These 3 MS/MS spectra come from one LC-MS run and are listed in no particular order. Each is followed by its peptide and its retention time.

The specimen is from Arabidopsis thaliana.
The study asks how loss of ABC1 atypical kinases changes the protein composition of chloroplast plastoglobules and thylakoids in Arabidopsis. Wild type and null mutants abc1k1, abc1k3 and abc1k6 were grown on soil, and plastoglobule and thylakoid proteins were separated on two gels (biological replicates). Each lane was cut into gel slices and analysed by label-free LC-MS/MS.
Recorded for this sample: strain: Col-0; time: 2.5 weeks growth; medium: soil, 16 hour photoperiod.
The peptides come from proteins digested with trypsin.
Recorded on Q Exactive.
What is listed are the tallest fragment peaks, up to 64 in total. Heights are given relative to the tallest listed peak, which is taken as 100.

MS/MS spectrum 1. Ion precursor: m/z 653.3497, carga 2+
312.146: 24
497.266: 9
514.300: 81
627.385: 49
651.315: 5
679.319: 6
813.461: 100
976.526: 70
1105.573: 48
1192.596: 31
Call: LSEYWLPELR - confident
Peak assignments: 514.300 y4, 627.385 y5, 813.461 y6, 976.526 y7, 1105.573 y8, 1192.596 y9, 679.319 b5, 497.266 y4-NH3, 651.315 a5
RT: 41.5 min

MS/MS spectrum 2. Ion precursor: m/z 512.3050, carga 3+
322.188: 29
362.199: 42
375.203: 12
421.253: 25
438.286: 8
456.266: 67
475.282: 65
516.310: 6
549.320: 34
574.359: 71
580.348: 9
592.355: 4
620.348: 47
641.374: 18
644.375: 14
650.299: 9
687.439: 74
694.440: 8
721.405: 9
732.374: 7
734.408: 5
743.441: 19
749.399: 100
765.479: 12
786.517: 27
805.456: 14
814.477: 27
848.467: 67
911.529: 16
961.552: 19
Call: IHAVQAEVLVLASGK - confident
Peak assignments: 362.199 y4, 475.282 y5, 574.359 y6, 687.439 y7, 786.517 y8, 322.188 b3, 421.253 b4, 549.320 b5, 620.348 b6, 749.399 b7, 375.203 b7 2+, 848.467 b8, 961.552 b9, 732.374 b7-NH3, 592.355 a6, 721.405 a7
RT: 35.1 min

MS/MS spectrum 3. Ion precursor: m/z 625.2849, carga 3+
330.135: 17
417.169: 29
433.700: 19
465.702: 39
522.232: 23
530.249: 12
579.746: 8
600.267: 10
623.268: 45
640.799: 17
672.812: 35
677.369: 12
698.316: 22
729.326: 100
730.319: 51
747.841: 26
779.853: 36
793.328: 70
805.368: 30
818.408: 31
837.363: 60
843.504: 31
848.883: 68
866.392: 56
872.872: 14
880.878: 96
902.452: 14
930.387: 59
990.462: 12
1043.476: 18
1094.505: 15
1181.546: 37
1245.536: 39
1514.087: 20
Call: ISDVDVSDIHGGM[+15.9949]DQNR - confident
Peak assignments: 793.328 y7, 930.387 y8, 465.702 y8 2+, 1043.476 y9, 522.232 y9 2+, 579.746 y10 2+, 1245.536 y11, 623.268 y11 2+, 672.812 y12 2+, 730.319 y13 2+, 779.853 y14 2+, 837.363 y15 2+, 880.878 y16 2+, 530.249 b5, 729.326 b14 2+, 866.392 y8-CH4SO, 433.700 y8-CH4SO 2+, 1094.505 y10-CH4SO, 698.316 y13-CH4SO 2+, 805.368 y15-CH4SO 2+, 848.883 y16-CH4SO 2+
RT: 27.9 min